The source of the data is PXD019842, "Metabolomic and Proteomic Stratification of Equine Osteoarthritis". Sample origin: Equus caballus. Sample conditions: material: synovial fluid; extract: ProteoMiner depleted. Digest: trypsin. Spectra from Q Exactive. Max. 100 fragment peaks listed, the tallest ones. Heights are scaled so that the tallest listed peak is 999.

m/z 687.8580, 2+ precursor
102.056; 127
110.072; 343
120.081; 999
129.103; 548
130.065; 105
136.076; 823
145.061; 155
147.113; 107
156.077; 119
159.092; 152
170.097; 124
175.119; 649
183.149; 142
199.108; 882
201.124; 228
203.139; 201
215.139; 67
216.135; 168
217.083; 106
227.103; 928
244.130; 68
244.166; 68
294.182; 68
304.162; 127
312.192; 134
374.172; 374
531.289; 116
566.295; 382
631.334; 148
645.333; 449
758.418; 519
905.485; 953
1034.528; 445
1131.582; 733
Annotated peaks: 102.056 is E immonium, 120.081 is F immonium, 145.061 is b2, 175.119 is y1, 199.108 is int. PE-28, 216.135 is a3, 227.103 is int. PE, 244.130 is b3, 304.162 is y2, 374.172 is int. PEF, 531.289 is y4, 566.295 is y9^2, 645.333 is y5, 758.418 is y6, 905.485 is y7, 1034.528 is y8, 1131.582 is y9
Ranking:
* SGVPEFLNNLER	almost certain
Mods: none; Calculated mass: 1373.6939 Da; Share of listed intensity explained: 70%; Cleavages seen: 9 of 11; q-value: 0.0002; Protein match: Phosphatidylcholine transfer protein (LOC100072739, A0A5F5PKK3); Residues: 194-205; Observed mass: 1373.701 Da